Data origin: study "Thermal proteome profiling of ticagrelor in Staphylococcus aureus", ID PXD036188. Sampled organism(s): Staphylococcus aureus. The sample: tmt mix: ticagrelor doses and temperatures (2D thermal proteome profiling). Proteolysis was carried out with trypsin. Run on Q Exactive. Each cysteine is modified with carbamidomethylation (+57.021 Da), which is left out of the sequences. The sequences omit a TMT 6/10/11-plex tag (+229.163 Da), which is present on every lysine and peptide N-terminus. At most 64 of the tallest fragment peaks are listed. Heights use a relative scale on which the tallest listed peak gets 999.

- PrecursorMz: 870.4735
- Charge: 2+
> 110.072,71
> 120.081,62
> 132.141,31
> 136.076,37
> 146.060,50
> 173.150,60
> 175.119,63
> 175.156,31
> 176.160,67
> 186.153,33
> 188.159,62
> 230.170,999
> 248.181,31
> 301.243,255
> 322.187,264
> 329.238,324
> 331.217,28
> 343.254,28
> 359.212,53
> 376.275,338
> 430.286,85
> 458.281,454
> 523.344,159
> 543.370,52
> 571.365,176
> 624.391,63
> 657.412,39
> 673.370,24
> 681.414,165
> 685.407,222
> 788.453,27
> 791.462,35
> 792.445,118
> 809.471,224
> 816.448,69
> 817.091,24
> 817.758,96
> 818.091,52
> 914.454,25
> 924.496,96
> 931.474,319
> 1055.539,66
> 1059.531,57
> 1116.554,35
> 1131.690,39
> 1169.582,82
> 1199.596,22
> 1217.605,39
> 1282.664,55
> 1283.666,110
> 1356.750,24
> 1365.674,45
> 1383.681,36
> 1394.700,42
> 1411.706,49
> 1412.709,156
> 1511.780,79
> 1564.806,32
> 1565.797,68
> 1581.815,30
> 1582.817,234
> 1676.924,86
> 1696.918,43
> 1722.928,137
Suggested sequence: VELNMDQGTFK
Confidence in the match: high
Theoretical neutral mass: 1738.9330 Da; Precursor mass error: -0.3 ppm; Bond coverage: 10 of 10; Measured neutral mass: 1738.932 Da; Stretches of unproven order: none
What each peak is: 376.275 = y1 | 523.344 = y2 | 624.391 = y3 | 681.414 = y4 | 809.471 = y5 | 924.496 = y6 | 1055.539 = y7 | 1169.582 = y8 | 1282.664 = y9 | 1411.706 = y10 | 329.238 = b1 | 458.281 = b2 | 571.365 = b3 | 685.407 = b4 | 816.448 = b5 | 931.474 = b6 | 1059.531 = b7 | 1116.554 = b8 | 1217.605 = b9 | 791.462 = y5-18 | 792.445 = y5-17 | 914.454 = b6-17 | 1199.596 = b9-18 | 301.243 = a1 | 430.286 = a2 | 543.370 = a3 | 657.412 = a4 | 788.453 = a5 | 120.081 = F immonium | 230.170 = tag ion